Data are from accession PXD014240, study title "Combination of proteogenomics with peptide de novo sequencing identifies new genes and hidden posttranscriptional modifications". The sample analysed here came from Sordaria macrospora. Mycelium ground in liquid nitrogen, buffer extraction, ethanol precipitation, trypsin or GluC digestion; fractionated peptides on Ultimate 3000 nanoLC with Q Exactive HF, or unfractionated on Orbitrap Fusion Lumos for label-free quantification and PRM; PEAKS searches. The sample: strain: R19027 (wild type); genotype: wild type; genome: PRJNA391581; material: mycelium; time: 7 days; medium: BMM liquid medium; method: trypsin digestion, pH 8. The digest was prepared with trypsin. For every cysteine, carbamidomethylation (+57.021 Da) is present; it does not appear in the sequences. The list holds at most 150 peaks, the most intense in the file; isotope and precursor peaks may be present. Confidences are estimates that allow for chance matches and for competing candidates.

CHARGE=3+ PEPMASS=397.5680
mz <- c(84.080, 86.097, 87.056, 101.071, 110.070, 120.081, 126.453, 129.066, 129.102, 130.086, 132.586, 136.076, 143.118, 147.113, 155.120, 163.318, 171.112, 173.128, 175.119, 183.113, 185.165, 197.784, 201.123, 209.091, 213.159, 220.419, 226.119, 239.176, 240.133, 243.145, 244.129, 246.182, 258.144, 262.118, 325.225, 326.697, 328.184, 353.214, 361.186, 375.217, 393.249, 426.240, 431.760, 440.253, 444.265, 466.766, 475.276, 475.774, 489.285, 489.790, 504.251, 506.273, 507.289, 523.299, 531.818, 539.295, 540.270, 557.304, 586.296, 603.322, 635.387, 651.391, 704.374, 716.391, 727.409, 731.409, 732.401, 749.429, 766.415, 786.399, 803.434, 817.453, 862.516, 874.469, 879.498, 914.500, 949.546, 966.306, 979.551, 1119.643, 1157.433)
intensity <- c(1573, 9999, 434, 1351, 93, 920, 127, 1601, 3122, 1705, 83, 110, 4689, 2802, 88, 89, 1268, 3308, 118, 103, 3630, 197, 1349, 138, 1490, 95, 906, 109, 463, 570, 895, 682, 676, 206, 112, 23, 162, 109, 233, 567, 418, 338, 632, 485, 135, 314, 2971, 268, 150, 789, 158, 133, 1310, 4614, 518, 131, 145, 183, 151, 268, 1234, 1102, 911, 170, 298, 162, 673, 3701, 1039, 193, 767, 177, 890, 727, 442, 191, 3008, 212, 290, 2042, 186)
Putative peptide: AGISLNKNFVK
Match confidence: 0.99
Runners-up: none found
Theoretical neutral mass: 1189.6819 Da; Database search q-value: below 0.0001; Species: Sordaria macrospora; Neutral mass: 1189.682 Da; Order taken from the database: none
Labelled peaks:
immonium L/I	86.097
int. GI-CO	143.118
y6	749.429
int. IS-CO	173.128
y1-H2O	129.102
y8	949.546
y8++	475.276
y1	147.113
y10	1119.643
y1-NH3	130.086
b2	129.066
immonium K-NH3	84.080
a2	101.071
int. IS	201.123
y4	507.289
int. GI	171.112
y5	635.387
immonium F	120.081
y7	862.516
y2	246.182
int. GIS	258.144
y6-NH3	732.401
y7++	431.760
int. NK	243.145
y6++	375.217
y9++	531.818
int. GIS-H2O	240.133
immonium N	87.056
y3	393.249
y8-NH3++	466.766
y8++ M+1	475.774
int. NFV	361.186
int. NF	262.118
y4-H2O	489.285
int. IS-H2O	183.113